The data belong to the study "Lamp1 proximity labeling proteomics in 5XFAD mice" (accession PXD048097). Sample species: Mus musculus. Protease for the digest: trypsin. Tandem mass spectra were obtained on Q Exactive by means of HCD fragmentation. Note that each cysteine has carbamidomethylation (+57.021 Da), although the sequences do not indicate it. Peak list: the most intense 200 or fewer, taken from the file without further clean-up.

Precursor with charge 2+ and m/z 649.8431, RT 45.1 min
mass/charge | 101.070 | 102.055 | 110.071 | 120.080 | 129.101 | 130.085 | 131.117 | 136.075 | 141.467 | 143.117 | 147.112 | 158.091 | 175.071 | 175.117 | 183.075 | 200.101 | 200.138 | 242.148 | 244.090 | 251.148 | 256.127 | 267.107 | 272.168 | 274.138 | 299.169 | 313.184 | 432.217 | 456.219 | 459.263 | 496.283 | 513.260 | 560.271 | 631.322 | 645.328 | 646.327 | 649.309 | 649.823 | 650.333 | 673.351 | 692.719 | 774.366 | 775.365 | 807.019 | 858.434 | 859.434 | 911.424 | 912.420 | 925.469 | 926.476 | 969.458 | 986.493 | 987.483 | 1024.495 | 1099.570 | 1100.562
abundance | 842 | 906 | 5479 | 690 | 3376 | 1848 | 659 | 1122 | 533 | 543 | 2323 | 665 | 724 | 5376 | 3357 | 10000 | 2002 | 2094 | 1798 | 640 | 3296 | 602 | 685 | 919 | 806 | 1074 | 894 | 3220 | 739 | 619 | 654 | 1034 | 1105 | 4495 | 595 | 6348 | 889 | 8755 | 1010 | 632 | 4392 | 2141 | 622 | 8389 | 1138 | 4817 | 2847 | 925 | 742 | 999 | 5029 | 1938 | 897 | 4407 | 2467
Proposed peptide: AQLQGQLQQER
Assignment confidence: 99%
Calculated monoisotopic mass: 1297.6739 Da
Intensity explained: 38%
Cleavages seen: 7 of 10
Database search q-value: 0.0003
Observed mass: 1297.672 Da
Stretches of unproven order: A1-Q2, G5-Q6, Q9-E10
Marked peaks: 175.117 y1, 432.217 y3, 560.271 y4, 673.351 y5, 858.434 y7, 986.493 y8, 1099.570 y9, 200.101 b2, 313.184 b3, 158.091 y1-NH3, 969.458 y8-NH3, 183.075 b2-NH3, 242.148 int. QL, 299.169 int. LQG, 101.070 Q immonium, 102.055 E immonium, 859.434 y7 13C
Likely also present: SSVLHEGEGNIR [z=2] - 175.071 b2, 274.138 b3, 459.263 y4, 645.328 y6, 774.366 y7, 911.424 y8